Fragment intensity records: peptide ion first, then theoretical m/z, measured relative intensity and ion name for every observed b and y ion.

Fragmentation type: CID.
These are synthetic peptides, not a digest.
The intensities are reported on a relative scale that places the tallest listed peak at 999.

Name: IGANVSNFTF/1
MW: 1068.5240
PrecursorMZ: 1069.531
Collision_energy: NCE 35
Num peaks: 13
356.1928 59 b4
414.2024 29 y3
455.2613 264 b5
528.2453 73 y4
542.2933 118 b6
615.2773 132 y5
656.3362 367 b7
714.3457 118 y6
803.4046 999 b8
828.3887 88 y7
899.4258 88 y8
904.4523 808 b9
956.4472 44 y9

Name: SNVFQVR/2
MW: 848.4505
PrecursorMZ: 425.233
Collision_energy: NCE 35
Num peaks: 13
175.1190 80 y1
202.0822 529 b2
274.1874 140 y2
275.1608 20 y4^2+
301.1506 440 b3
324.6950 50 y5^2+
381.7165 30 y6^2+
402.2459 330 y3
448.2191 60 b4
549.3143 999 y4
576.2776 50 b5
648.3828 519 y5
675.3461 50 b6

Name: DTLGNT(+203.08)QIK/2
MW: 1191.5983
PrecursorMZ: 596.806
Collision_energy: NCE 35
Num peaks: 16
217.0819 150 b2
260.1969 180 y2
330.1660 200 b3
387.1874 250 b4
388.2554 230 y3
432.2271 30 y6^2+
488.7691 999 y7^2+
501.2303 200 b5
539.2930 130 y8^2+
692.3825 180 y4
805.3574 50 b6
806.4254 220 y5
863.4469 759 y6
933.4160 220 b7
976.5309 120 y7
1046.5000 180 b8

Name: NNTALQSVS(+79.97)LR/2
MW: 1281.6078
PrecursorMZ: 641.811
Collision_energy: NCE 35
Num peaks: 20
229.0931 190 b2
288.2030 100 y2
330.1408 100 b3
385.1838 40 y6^2+
401.1779 160 b4
455.2014 689 y3
477.2444 40 y8^2+
514.2620 140 b5
527.7682 999 y9^2+
554.2698 150 y4
584.7897 709 y10^2+
729.3526 60 b7
769.3604 120 y6
828.4210 160 b8
882.4445 440 y7
953.4816 160 y8
995.4194 20 b9
1054.5293 220 y9
1108.5034 40 b10
1168.5721 10 y10

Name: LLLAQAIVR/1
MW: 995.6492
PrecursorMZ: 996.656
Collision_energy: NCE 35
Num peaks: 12
340.2595 110 b3
387.2714 70 y3
411.2966 370 b4
458.3085 170 y4
539.3552 250 b5
586.3671 150 y5
610.3923 999 b6
657.4042 210 y6
723.4763 380 b7
770.4883 190 y7
822.5447 190 b8
883.5724 80 y8

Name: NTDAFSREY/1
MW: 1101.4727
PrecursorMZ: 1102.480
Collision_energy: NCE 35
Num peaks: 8
402.1619 20 b4
554.2569 10 y4
701.3253 30 y5
772.3624 999 y6
792.3635 70 b7
887.3893 60 y7
921.4061 260 b8
988.4371 20 y8

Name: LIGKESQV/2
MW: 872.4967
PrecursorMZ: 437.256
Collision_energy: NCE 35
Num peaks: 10
227.1754 310 b2
246.1448 10 y2
333.1768 20 y3
378.7162 190 b7^2+
380.7136 30 y7^2+
412.2918 10 b4
628.3665 20 b6
647.3359 999 y6
756.4250 100 b7
760.4199 30 y7